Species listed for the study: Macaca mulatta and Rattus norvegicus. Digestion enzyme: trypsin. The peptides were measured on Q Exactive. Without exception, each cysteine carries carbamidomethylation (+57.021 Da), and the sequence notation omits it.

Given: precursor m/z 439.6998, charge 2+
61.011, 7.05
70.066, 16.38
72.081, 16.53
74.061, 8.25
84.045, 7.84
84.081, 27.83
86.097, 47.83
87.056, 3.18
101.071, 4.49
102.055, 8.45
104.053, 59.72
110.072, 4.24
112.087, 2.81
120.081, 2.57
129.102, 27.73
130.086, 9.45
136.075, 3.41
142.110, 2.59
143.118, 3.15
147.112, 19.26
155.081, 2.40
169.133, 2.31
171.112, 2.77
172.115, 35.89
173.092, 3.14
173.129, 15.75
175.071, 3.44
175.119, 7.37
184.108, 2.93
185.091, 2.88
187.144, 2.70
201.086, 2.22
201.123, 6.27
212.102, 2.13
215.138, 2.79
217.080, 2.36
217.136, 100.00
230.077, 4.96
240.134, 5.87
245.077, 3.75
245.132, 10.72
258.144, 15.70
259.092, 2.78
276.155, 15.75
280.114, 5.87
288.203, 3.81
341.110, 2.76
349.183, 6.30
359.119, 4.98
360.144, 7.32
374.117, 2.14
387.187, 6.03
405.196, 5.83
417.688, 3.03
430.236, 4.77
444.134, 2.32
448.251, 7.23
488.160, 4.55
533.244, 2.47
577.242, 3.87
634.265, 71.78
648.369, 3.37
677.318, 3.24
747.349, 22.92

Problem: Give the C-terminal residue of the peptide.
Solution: Lysine, symbol K.

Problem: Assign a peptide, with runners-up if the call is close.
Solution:
#1 MLGGDEEK (confidence 99%)

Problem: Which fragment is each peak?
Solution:
- 147.112: y1 +K
- 276.155: y2 +E
- 405.196: y3 +E
- 577.242: y5 +GD
- 634.265: y6 +G
- 747.349: y7 +L
- 245.132: b2 +ML
- 129.102: y1-H2O
- 130.086: y1-NH3
- 258.144: y2-H2O
- 387.187: y3-H2O
- 217.136: a2
- 143.118: int(LG-CO)
- 171.112: int(LG)
- 217.080: int(DE-CO)
- 230.077: int(GGD)
- 245.077: int(DE)
- 259.092: int(EE)
- 359.119: int(GGDE)
- 374.117: int(DEE)
- 84.045: immonium E-H2O
- 84.081: immonium K-NH3
- 86.097: immonium L/I
- 102.055: immonium E
- 104.053: immonium M

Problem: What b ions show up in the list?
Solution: b2.

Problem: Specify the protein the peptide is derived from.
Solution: Complexin-1 (Cplx1, P63041, Rattus norvegicus), residues 19 to 26 (shared; other genes: 1).

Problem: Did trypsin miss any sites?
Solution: No, none.